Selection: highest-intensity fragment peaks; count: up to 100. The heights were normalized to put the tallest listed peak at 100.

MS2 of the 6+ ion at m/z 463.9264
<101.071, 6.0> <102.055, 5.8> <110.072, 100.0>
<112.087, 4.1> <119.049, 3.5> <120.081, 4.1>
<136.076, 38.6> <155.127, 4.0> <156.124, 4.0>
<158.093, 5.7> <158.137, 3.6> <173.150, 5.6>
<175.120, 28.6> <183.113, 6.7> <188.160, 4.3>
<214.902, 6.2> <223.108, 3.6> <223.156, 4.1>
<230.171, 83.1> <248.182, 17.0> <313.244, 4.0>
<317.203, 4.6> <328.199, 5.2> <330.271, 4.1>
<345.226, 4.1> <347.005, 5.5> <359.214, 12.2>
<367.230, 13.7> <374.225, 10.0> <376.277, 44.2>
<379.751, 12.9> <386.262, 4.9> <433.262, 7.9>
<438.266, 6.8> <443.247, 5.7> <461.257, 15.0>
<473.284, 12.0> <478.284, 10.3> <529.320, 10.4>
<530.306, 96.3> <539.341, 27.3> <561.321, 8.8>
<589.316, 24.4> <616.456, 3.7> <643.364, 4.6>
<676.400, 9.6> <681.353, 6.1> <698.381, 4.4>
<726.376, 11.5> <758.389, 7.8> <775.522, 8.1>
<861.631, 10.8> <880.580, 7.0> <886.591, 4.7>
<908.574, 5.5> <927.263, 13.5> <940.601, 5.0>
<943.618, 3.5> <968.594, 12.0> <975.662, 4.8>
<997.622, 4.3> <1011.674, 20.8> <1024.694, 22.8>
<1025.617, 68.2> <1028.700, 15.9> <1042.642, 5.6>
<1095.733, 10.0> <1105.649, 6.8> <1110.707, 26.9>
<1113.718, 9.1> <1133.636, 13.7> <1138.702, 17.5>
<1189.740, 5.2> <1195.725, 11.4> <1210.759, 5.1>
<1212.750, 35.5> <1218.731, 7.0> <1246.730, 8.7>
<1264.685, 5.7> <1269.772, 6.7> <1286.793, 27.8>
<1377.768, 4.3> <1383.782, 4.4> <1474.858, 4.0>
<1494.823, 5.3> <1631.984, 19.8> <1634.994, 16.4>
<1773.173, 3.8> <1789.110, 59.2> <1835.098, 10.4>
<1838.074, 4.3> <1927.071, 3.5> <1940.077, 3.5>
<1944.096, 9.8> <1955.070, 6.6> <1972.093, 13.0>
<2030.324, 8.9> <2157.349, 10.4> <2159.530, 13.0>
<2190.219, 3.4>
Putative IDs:
* [TMT6plex]-SGSQHIC[Carbamidomethyl]K[TMT6plex]K[TMT6plex]EEMHYK[TMT6plex] | very high, 99%
Mods: a TMT 6/10/11-plex tag on the N-terminus, carbamidomethylation on C7, a TMT 6/10/11-plex tag on K8, a TMT 6/10/11-plex tag on K9 and a TMT 6/10/11-plex tag on K15 | Mass error: +0.7 ppm | Share of listed intensity explained: 33% | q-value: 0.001 | Order taken from the database: C7-E11
Annotated peaks:
376.277 → y1
539.341 → y2
676.400 → y3
1940.077 → y9
2190.219 → y11
317.203 → b1
374.225 → b2
461.257 → b3
589.316 → b4
726.376 → b5
1972.093 → b11
443.247 → b3-18
1955.070 → b11-17
433.262 → a3
561.321 → a4
698.381 → a5
1944.096 → a11
101.071 → Imm-Q
102.055 → Imm-E
110.072 → Imm-H
136.076 → Imm-Y
230.171 → tag ion

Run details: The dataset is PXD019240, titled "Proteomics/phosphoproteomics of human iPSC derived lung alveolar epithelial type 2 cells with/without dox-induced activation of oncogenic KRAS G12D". Biological source: Homo sapiens. Experimental condition: strain: iPSC line with NKX2-1 GFP and SFTPC tdTomato reporters; material: iPSC-derived alveolar epithelial type 2 cells; genotype: doxycycline-inducible KRAS G12D in AAVS1; extract: whole proteome; tmt mix: doxycycline vs vehicle. Enzyme: trypsin. MS instrument: Q Exactive HF-X. Fragments with a clear isotope pattern were recalculated as singly charged ions.